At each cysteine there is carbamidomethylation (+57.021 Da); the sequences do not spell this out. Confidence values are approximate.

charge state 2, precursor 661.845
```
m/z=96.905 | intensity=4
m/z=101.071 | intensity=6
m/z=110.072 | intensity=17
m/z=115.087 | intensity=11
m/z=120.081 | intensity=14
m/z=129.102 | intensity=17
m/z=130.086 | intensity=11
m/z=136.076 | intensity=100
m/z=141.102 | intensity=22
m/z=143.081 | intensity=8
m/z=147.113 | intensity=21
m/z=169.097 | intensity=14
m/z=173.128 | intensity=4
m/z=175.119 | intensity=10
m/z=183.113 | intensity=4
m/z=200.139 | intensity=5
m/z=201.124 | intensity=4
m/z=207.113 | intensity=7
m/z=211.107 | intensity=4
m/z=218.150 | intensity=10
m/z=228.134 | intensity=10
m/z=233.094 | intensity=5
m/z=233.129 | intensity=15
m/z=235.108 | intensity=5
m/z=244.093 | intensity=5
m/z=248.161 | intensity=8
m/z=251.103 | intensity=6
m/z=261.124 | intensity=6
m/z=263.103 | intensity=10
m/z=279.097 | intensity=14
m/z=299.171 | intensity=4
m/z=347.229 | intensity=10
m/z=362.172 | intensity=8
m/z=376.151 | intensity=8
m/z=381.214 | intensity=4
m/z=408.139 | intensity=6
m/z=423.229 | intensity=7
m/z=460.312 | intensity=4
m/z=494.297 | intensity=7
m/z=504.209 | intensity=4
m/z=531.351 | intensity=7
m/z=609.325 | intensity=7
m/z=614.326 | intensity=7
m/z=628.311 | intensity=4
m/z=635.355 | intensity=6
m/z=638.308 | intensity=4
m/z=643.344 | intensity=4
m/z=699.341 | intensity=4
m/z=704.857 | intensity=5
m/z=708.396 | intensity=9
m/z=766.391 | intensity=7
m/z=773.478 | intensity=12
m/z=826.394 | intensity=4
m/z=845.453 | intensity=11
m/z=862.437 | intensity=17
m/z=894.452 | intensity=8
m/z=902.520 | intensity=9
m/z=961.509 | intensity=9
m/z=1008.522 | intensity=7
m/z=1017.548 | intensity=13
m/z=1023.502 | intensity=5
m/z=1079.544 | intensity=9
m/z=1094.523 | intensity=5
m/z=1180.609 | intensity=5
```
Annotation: 115.09 a2, 129.10 y1-H2O, 130.09 y1-NH3, 136.08 Imm-Y, 143.08 b2, 147.11 y1, 248.16 y2, 347.23 y3, 408.14 int. YDE, 460.31 y4, 531.35 y5, 773.48 y7, 902.52 y8, 1017.55 y9, 1180.61 y10
Plausible peptides:
#1 AAYDEIEAIVTK | confident
Chemical formula: C59H95N13O21
Calculated mass: 1321.6765 Da
Explained intensity: 39%
Bond coverage: 9 of 11

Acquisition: Origin (species): Phormidium sp. OSCR. Recorded for this sample: material: cell pellet; treatment: 13C-bicarbonate (2% 13C); setting: stirred photobioreactor, 16:8 h light:dark. Proteolytic enzyme: trypsin. Mass spectrometer Q Exactive, fragmentation HCD.